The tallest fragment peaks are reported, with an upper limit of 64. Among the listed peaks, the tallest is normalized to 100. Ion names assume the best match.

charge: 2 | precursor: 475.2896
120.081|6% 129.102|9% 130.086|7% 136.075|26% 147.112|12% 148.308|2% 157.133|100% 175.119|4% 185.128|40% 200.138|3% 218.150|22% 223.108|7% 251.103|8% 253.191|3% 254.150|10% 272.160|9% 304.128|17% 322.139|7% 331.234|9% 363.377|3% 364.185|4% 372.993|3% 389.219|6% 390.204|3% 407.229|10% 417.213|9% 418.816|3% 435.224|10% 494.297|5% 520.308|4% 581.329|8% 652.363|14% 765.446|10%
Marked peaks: 129.102 [y1-H2O], 130.086 [y1-NH3], 136.075 [imm Y], 147.112 [y1], 157.133 [a2], 185.128 [b2], 200.138 [y2-H2O], 218.150 [y2], 223.108 [int(SY-CO)], 251.103 [int(SY)], 254.150 [int(LAS-H2O)], 272.160 [int(LAS)], 304.128 [int(ASY-H2O)], 322.139 [int(ASY)], 331.234 [y3], 364.185 [int(SYI)], 435.224 [int(LASY)], 494.297 [y4], 581.329 [y5], 652.363 [y6], 765.446 [y7]
Sequence: AILASYIAK
Conf.: 0.99
Molecular formula: C45H76N10O12; Calculated mass: 948.5644 Da; Share of listed intensity explained: 86%; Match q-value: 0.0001; Measured neutral mass: 948.565 Da; Order not shown by the fragments: A1-I2

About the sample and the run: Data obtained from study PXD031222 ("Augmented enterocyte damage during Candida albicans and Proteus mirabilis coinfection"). Species listed for the study: Candida albicans and Proteus mirabilis HI4320. The sample: strain: HI4320; medium: KBM cell culture medium; treatment: none (unconditioned medium); time: 5 h. Enzyme: trypsin. Acquisition instrument: Q Exactive HF.